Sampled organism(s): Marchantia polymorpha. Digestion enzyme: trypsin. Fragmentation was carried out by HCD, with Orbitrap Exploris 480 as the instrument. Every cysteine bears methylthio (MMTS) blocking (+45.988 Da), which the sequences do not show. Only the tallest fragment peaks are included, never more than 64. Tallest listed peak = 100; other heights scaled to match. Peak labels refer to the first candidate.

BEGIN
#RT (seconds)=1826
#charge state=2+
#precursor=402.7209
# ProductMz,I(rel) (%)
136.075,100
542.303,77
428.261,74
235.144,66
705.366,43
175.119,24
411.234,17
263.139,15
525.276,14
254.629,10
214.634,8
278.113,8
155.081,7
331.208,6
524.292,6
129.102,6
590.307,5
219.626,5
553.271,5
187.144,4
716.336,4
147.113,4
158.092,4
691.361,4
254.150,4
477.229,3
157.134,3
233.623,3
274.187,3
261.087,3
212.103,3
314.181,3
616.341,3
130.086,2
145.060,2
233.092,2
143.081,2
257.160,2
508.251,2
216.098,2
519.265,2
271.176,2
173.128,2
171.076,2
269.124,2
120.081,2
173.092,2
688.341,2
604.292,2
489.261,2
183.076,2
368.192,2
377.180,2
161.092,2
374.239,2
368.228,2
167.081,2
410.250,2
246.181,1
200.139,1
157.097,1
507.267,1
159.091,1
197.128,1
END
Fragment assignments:
- internal-GV-CO, 129.102
- imm Y, 136.075
- internal-PG, 155.081
- internal-GV, 157.097
- y1-NH3, 158.092
- y1, 175.119
- internal-NP, 212.103
- y4++, 214.634
- a2, 235.144
- internal-PGV, 254.150
- y2-NH3, 257.160
- b2, 263.139
- internal-NPG, 269.124
- y2, 274.187
- internal-YN, 278.113
- y3-NH3, 314.181
- y3, 331.208
- internal-NPGV, 368.192
- b3, 377.180
- y4-H2O, 410.250
- y4-NH3, 411.234
- y4, 428.261
- y5-NH3, 525.276
- y5, 542.303
- y6-NH3, 688.341
- y6, 705.366
Best hit: VYNPGVR, probability 99%
Mass error: -2.2 ppm; Share of listed intensity explained: 82%; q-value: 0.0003; Stretches of unproven order: none